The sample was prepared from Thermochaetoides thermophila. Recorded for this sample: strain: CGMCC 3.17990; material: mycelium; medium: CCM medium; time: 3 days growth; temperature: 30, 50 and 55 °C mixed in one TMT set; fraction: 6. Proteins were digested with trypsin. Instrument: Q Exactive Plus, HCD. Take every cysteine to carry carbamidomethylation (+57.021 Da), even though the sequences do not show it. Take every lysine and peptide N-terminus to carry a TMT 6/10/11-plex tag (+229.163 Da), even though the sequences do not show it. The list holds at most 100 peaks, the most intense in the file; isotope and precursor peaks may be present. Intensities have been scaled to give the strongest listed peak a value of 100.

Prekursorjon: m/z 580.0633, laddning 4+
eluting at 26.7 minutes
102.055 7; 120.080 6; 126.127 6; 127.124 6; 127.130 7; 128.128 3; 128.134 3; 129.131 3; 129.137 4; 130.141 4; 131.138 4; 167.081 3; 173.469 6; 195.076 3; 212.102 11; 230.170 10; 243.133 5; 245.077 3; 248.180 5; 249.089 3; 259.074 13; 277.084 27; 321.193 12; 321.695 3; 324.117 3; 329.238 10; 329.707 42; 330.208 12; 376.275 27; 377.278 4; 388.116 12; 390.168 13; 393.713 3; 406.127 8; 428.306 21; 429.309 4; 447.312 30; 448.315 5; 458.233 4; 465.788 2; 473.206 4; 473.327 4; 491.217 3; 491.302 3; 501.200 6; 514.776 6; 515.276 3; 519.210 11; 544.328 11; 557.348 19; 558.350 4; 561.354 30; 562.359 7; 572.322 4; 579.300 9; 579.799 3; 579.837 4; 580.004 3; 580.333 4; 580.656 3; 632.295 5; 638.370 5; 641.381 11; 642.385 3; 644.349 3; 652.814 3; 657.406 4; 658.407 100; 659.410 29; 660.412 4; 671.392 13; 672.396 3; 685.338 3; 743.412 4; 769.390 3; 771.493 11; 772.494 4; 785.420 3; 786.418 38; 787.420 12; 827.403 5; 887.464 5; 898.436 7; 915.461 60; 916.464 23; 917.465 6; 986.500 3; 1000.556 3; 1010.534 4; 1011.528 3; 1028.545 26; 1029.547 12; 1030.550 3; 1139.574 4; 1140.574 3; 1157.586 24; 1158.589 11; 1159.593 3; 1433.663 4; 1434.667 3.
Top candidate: VVENDELEM(+15.99)EIIPNAK
ID confidence: 99%
Molecular formula: C95[13C]8H171N21[15N]2O34S; Calculated mass: 2316.2289 Da; Mass error: -2.1 ppm; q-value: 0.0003; From protein: UTP--glucose-1-phosphate uridylyltransferase (CTHT_0053750, G0SBJ0); Neutral mass: 2316.224 Da; Order taken from the database: M9-E10
Annotated peaks:
* 376.28 = y1
* 447.31 = y2
* 561.35 = y3
* 658.41 = y4
* 329.71 = y4²⁺
* 771.49 = y5
* 329.24 = b1
* 428.31 = b2
* 557.35 = b3
* 671.39 = b4
* 786.42 = b5
* 915.46 = b6
* 1028.55 = b7
* 1157.59 = b8
* 1433.66 = b10
* 544.33 = y3-NH3
* 641.38 = y4-NH3
* 321.19 = y4-NH3²⁺
* 572.32 = y8-NH3²⁺
* 769.39 = b5-NH3
* 898.44 = b6-NH3
* 1010.53 = b7-H2O
* 1139.57 = b8-H2O
* 887.46 = a6
* 1000.56 = a7
* 212.10 = PN internal
* 243.13 = EL internal
* 245.08 = DE internal
* 249.09 = EM(+15.99)-CO internal
* 259.07 = EM(+15.99)-H2O internal
* 277.08 = EM(+15.99) internal
* 388.12 = EM(+15.99)E-H2O internal
* 390.17 = LEM(+15.99) internal
* 406.13 = EM(+15.99)E internal
* 519.21 = ELEM(+15.99) internal
* 102.06 = Imm-E
* 230.17 = whole tag
* 126.13 = tag reporter
* 127.12 = tag reporter
* 127.13 = tag reporter
* 128.13 = tag reporter
* 128.13 = tag reporter
* 129.13 = tag reporter
* 129.14 = tag reporter
* 130.14 = tag reporter
* 131.14 = tag reporter
* 321.70 = y4-NH3²⁺ isotope
* 330.21 = y4²⁺ isotope
* 377.28 = y1 isotope
* 429.31 = b2 isotope
* 448.32 = y2 isotope
* 558.35 = b3 isotope
* 562.36 = y3 isotope
* 642.39 = y4-NH3 isotope
* 659.41 = y4 isotope
* 660.41 = y4 2nd isotope
* 672.40 = b4 isotope
* 772.49 = y5 isotope
* 787.42 = b5 isotope
* 916.46 = b6 isotope
* 917.47 = b6 2nd isotope
* 1029.55 = b7 isotope
* 1030.55 = b7 2nd isotope
* 1140.57 = b8-H2O isotope
* 1158.59 = b8 isotope
* 1159.59 = b8 2nd isotope
* 1434.67 = b10 isotope